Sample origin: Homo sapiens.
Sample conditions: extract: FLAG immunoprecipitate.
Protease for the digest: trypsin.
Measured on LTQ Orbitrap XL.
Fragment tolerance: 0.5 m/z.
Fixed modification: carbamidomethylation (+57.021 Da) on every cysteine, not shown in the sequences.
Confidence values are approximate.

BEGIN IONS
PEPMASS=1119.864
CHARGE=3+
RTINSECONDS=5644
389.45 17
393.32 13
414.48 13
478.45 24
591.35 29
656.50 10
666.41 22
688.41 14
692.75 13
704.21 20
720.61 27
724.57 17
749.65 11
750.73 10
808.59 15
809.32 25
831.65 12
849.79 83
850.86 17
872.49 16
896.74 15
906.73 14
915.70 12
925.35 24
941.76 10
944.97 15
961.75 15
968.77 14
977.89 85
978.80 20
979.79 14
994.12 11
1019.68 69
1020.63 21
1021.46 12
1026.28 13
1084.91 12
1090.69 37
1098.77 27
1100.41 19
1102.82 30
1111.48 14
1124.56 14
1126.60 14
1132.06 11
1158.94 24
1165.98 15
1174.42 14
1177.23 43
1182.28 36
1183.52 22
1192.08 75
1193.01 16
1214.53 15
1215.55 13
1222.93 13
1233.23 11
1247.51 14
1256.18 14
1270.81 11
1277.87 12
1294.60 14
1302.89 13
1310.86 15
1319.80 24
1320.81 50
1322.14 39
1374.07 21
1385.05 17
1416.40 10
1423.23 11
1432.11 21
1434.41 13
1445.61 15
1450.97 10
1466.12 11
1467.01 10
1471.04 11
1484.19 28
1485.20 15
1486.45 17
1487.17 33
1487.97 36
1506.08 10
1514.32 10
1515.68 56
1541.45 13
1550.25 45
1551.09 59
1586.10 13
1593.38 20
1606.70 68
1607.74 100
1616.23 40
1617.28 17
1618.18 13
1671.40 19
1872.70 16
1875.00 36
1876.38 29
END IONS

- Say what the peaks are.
  m/z 977.89: y8+
m/z 849.79: y7+
m/z 1192.08: y10+
m/z 1019.68: b17++
m/z 1606.70: b27++
m/z 1320.81: y11+
m/z 1616.23: b14+
m/z 1090.69: y9+
m/z 1182.28: b20-H2O++
m/z 1487.97: b13+ 13C
m/z 1875.00: b16+
m/z 1487.17: b13+
m/z 1484.19: y12+
m/z 720.61: y6+
m/z 478.45: y4+
m/z 1319.80: b22++
m/z 1374.07: b12+
m/z 1432.11: b24-H2O++
m/z 978.80: y8+ 13C
m/z 1617.28: b14+ 13C
m/z 850.86: y7+ 13C
m/z 1193.01: y10+ 13C
m/z 808.59: b14++
m/z 896.74: b8-H2O+
m/z 1485.20: y12+ 13C
m/z 1302.89: y11-H2O+
m/z 1222.93: y20++
m/z 749.65: b7-H2O+
m/z 1466.12: y12-H2O+
m/z 1467.01: y12-H2O+ 13C

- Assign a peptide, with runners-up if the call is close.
  [-17.0265]-QVLDNLTM[+15.9949]EKSDLEMQYETLQEELM[+15.9949]ALK (prob. 90%); else [-17.0265]-QVLDNLTMEKSDLEM[+15.9949]QYETLQEELM[+15.9949]ALK (prob. 5%)
The doubt is over which residue is modified.

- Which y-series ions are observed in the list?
  y4, y6, y7, y8, y9, y10, y11, y12 and y20.

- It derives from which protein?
  Keratin, type I cytoskeletal 9 (KRT9, P35527), residues 262 to 289.

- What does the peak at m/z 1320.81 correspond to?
  m/z 1320.81 is due to y11+, that is, the last 11 residues (ETLQEELMALK), charge 1+.

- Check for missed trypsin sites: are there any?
  n = 1; after K10.